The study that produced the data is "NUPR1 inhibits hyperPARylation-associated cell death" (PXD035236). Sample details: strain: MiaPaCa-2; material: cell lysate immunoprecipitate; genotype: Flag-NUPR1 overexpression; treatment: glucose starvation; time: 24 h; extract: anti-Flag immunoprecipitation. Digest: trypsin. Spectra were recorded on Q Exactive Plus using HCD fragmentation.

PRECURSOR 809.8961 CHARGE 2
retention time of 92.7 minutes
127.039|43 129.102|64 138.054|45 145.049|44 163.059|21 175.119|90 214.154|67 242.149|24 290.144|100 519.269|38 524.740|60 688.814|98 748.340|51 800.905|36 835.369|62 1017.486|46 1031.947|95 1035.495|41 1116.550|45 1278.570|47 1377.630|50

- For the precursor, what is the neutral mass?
  Subtract 1.00728 from the m/z and multiply the result by 2: 1617.778 Da.

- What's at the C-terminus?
  Residue: arginine (R).

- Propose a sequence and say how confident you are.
  QIVDQSLSGGDLAC[+57.0215]R
Match confidence: 99%
Other contenders: none

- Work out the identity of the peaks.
  y1+ at 175.12 | y4+ at 519.27 | y7+ at 748.34 | y8+ at 835.37 | y10+ at 1035.50 | y12+ at 1278.57 | y13+ at 1377.63 | b2+ at 242.15 | a2+ at 214.15

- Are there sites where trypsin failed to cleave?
  No, none.

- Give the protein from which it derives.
  BEN domain-containing protein 3 (BEND3, Q5T5X7), residues 255 to 269.